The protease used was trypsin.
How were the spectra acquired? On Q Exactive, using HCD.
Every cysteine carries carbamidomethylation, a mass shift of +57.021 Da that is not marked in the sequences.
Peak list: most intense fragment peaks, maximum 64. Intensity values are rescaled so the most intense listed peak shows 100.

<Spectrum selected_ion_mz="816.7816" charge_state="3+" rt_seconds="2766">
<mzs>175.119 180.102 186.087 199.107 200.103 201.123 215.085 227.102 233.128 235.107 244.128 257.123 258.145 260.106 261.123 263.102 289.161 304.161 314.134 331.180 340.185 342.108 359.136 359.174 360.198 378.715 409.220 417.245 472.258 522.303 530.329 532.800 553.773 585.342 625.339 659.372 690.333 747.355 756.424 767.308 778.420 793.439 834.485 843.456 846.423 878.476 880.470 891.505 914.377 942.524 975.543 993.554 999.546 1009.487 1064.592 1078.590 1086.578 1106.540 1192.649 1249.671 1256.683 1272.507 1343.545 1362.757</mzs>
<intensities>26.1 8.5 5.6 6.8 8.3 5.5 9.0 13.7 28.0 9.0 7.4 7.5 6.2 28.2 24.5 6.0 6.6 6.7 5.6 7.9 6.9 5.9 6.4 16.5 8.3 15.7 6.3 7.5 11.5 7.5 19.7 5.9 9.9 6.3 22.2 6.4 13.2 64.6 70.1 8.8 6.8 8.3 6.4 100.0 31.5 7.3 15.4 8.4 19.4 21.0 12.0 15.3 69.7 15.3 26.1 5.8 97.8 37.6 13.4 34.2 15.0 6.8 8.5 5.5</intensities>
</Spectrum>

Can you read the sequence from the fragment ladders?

The precursor ion at m/z 816.7816 carries charge 3+, so its neutral mass is 2447.323 Da.

y series, C-terminal end first, starting from the mass of water plus a proton (19.018):
y1 175.119: +156.101 = R
y2 304.161: +129.042 = E
y3 417.245: +113.084 = L/I
y4 530.329: +113.084 = L/I
y5 659.372: +129.043 = E
y6 756.424: +97.052 = P
y7 843.456: +87.032 = S
y8 942.524: +99.068 = V
y9 999.546: +57.022 = G
y10 1086.578: +87.032 = S
y12 1256.683: +170.105 = a gap that fits A + V, or G + L/I (order open)
Subtract the last y ion from the whole peptide (MH+): 1191.65 = a gap, not read here

We read the b series from the N-terminus, starting from a proton (1.007):
b? 260.106: +259.099 = a gap that fits C(+57.02) + V, or M + Q (order open)
b? 359.174: +99.068 = V
b? 472.258: +113.084 = L/I
b? 585.342: +113.084 = L/I
b? 793.439: +208.097 = a gap that fits A + H (order open)
b? 880.470: +87.031 = S
b? 993.554: +113.084 = L/I
b? 1064.592: +71.038 = A
b? 1192.649: +128.057 = Q
b? 1249.671: +57.022 = G
b? 1362.757: +113.086 = L/I

Together the steps give <259.099>VLL<208.097>SLAQGLSGVSPELLER, with each open stretch written as its mass. L is written for L/I.

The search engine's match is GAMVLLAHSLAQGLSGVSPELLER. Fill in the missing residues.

Gap 259.099 -> GAM (259.099)
Gap 208.097 -> AH (208.096)
Total: 2447.321 Da calculated, 2447.323 Da from the precursor.

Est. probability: 0.99
Matched peaks: y1 175.119, internal QG 186.087, internal PE-CO 199.107, internal AQ 200.103, internal SL 201.123, internal PE 227.102, internal SGV 244.128, internal AQG 257.123, internal GLS 258.145, b3 260.106, y2 304.161, internal SPE 314.134, a4 331.180, internal PEL 340.185, b4 359.174, y6++ 378.715, internal LAHS 409.220, y3 417.245, b5 472.258, y4 530.329, b11++ 532.800, b6 585.342, b13++ 625.339, y5 659.372, y6 756.424, b8 793.439, y7 843.456, b9 880.470, y8 942.524, b10-H2O 975.543, b10 993.554, y9 999.546, b11 1064.592, y10 1086.578, b12 1192.649, b13 1249.671, y12 1256.683, b14 1362.757